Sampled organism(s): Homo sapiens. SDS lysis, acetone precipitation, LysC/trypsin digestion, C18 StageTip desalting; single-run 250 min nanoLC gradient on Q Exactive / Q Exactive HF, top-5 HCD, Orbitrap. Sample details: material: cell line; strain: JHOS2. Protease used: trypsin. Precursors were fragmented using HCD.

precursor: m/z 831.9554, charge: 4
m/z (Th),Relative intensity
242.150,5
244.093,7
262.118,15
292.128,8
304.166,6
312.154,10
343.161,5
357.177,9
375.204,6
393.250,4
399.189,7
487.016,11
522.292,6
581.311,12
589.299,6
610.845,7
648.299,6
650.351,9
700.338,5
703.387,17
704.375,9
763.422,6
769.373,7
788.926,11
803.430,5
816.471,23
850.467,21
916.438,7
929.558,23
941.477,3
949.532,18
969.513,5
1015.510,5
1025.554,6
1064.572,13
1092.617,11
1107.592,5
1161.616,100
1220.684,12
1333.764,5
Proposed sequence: LPINHQIIYQLQDVFNLLPDVSLQEFVK at M+1 [0.55]; LPINHQIIYQLQDVFN[Deamidated]LLPDVSLQEFVK [0.35]
Protein match: 26S proteasome non-ATPase regulatory subunit 7 (PSMD7, P51665) | Location: 220-247 | Protein's organism: Homo sapiens | Observed mass: 3323.792 Da (M+1 peak)
Annotation for the leading candidate: 242.150 = int. QI, 244.093 = int. QD, 262.118 = int. FN, 292.128 = int. YQ, 312.154 = int. PDV, 343.161 = int. QDV, 357.177 = int. LQD, 375.204 = int. FNL, 393.250 = y3, 399.189 = int. PDVS, 522.292 = y4, 581.311 = y10 2+, 610.845 = b10 2+, 650.351 = y5, 703.387 = b6, 788.926 = b13 2+, 803.430 = y27 4+, 816.471 = b7, 850.467 = y7, 929.558 = b8, 949.532 = y8, 1025.554 = b17 2+, 1064.572 = y9, 1092.617 = b9, 1107.592 = y19-H2O 2+, 1161.616 = y10, 1220.684 = b10, 1333.764 = b11